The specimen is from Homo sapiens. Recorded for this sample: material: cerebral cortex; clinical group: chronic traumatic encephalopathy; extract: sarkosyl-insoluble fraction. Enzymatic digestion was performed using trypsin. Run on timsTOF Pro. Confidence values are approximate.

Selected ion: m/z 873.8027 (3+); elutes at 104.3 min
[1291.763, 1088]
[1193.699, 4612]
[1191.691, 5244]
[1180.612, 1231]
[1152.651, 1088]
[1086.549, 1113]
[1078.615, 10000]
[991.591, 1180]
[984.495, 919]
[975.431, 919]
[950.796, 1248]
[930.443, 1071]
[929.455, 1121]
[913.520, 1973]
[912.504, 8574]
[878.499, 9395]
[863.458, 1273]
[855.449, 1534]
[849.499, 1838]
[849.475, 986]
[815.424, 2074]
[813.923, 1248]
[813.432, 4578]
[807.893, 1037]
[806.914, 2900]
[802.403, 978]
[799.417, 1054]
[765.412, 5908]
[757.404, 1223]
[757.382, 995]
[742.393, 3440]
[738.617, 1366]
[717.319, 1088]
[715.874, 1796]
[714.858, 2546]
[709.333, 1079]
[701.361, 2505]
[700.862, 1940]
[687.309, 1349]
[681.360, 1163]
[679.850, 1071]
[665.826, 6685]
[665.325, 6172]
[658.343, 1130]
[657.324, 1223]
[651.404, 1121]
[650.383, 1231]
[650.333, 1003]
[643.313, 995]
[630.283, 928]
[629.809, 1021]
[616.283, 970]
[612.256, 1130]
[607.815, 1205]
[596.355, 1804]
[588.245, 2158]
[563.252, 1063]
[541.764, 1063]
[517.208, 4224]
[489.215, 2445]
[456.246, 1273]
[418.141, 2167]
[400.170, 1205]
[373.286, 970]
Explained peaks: 373.286 (y3), 418.141 (int. C[Propionamide]QD), 456.246 (int. QDVL), 517.208 (int. VC[Propionamide]QD), 596.355 (y10 2+), 607.815 (b10 2+), 650.383 (y5), 665.325 (b11 2+), 665.826 (b11 2+ 13C), 714.858 (b12 2+), 742.393 (b6), 765.412 (y6), 813.432 (b7), 878.499 (y7), 912.504 (b8), 991.591 (y8), 1078.615 (y9), 1086.549 (b9), 1180.612 (b20 2+), 1191.691 (y10)
Best candidate: IEKELEAVC[Propionamide]QDVLSLLDNYLIK
Confidence in the match: 0.99
Mods: propionamide on C9; Calculated monoisotopic mass: 2618.3877 Da; Error: -0.5 ppm; Intensity explained: 56%; Cleavages seen: 14 of 21; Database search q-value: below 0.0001; Organism: Homo sapiens